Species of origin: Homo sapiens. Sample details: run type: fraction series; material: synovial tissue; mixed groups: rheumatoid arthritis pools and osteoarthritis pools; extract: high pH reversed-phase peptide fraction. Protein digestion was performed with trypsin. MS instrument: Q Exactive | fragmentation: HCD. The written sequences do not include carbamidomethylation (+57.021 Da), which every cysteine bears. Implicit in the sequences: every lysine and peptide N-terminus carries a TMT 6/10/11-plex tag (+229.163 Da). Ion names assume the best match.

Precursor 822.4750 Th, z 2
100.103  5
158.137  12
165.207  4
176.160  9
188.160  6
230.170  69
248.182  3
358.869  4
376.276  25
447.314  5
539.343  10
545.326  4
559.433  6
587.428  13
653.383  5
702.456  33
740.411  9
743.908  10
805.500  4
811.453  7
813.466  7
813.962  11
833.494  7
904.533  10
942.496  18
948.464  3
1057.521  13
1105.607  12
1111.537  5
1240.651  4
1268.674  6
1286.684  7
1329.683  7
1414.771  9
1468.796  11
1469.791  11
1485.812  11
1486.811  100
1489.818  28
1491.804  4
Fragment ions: 376.276 (y1+), 539.343 (y2+), 653.383 (y3+), 740.411 (y4+), 811.453 (y5+), 942.496 (y6+), 1057.521 (y7+), 587.428 (b1+), 702.456 (b2+), 833.494 (b3+), 904.533 (b4+), 1105.607 (b6+), 1268.674 (b7+), 559.433 (a1+), 805.500 (a3+), 813.466 (prec-H2O++), 813.962 (prec-NH3++), 230.170 (intact tag)
Call: KDMASNYK, 0.99
Modified residues: only the fixed ones | Elemental formula: C64[13C]12H125N14[15N]3O20S | Calculated mass: 1642.9321 Da | Share of listed intensity explained: 51% | Taxon: Homo sapiens | Stretches of unproven order: none